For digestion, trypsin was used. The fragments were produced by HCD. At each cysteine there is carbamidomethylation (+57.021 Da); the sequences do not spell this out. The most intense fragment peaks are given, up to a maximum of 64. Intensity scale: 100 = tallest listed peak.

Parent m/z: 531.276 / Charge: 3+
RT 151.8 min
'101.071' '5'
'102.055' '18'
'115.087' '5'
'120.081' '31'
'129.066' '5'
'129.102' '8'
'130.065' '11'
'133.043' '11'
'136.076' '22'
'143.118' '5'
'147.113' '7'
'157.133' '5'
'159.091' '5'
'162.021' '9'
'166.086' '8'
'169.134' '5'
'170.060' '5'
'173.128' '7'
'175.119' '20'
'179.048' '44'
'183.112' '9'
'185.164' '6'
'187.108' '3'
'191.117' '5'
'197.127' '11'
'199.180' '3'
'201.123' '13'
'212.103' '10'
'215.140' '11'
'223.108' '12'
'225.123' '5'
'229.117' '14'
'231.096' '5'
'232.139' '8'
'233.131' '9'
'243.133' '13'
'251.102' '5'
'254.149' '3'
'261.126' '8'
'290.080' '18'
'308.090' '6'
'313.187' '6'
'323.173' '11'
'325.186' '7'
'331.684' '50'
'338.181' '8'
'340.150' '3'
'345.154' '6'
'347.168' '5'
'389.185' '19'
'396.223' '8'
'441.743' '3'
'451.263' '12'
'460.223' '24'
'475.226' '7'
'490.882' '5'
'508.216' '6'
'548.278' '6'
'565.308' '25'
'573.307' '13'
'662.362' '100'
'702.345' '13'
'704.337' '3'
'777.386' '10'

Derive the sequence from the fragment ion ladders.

The neutral mass of the precursor (m/z 531.276, 3+) is 1590.806 Da.

Stepping through the y ions from the C-terminus, beginning from water plus a proton (19.018):
y1 175.119: +156.101 = R
y2 338.181: +163.062 = Y
y3 451.263: +113.082 = L/I
y4 565.308: +114.045 = N
y5 662.362: +97.054 = P
y6 777.386: +115.024 = D
From the last y ion up to MH+: 814.43 = unidentified residues

b ladder, starting at 1.007 for a proton, read from the N-terminus:
b2 261.126: +260.119 = maybe L/I + M(+15.99), or P + Y; order not shown
b3 389.185: +128.059 = Q
b4 460.223: +71.038 = A
b5 573.307: +113.084 = L/I
b6 702.345: +129.038 = E

Given the precursor mass, the b ion at 702.345 and the y ion at 777.386 break bonds that are 113.09 apart: L/I

Partial sequence: [260.119]QALELDPNLYR. Each L may be isoleucine.

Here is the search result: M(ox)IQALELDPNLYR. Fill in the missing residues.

260.119: M(ox)I, 260.119 by calculation
The peptide's calculated mass is 1590.808 Da.

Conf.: 0.99
Peak annotations: 662.362 (y5) | 331.684 (y5++) | 565.308 (y4) | 460.223 (b4) | 136.076 (imm. Y) | 175.119 (y1) | 389.185 (b3) | 102.055 (imm. E) | 229.117 (internal LD) | 702.345 (b6) | 201.123 (internal LD-CO) | 243.133 (internal LE) | 573.307 (b5) | 451.263 (y3) | 215.140 (internal LE-CO) | 323.173 (y5-NH3++) | 197.127 (b2-CH4SO) | 777.386 (y6) | 212.103 (internal PN) | 233.131 (a2) | 261.126 (b2) | 338.181 (y2) | 396.223 (b4-CH4SO) | 325.186 (b3-CH4SO) | 548.278 (y4-NH3) | 313.187 (internal IQA) | 101.071 (imm. Q) | 225.123 (internal LE-H2O)